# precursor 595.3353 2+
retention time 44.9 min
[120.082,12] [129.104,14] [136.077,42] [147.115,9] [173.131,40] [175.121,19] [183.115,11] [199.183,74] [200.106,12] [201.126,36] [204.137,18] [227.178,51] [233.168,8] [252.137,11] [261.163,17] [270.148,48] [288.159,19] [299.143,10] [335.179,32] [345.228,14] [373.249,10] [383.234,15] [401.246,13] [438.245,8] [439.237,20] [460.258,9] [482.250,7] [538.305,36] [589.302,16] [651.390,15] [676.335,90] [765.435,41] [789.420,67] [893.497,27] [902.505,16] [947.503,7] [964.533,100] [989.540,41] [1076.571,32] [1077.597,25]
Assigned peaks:
175.121 → y1
345.228 → y3
460.258 → y4
589.302 → y5
676.335 → y6
789.420 → y7
902.505 → y8
989.540 → y9
1076.571 → y10
201.126 → b2
288.159 → b3
401.246 → b4
183.115 → b2-18
270.148 → b3-18
383.234 → b4-18
173.131 → a2
373.249 → a4
Sequence: ISSLLSEDVAR
Reliability: 99%
Other candidates: n/a
Intensity explained: 45%; Measured neutral mass: 1188.656 Da
Apparently also in the isolation window: ILAQNIVTYR, charge 2, m/z 595.86; its peaks: b2 227.178, y3 439.237, y4 538.305, y5 651.390, y6 765.435, y7 893.497, y8 964.533

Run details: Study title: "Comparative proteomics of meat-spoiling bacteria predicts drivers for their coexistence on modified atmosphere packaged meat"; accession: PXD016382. Enzyme: trypsin. MS2 spectra: HCD, acquired on Q Exactive HF-X.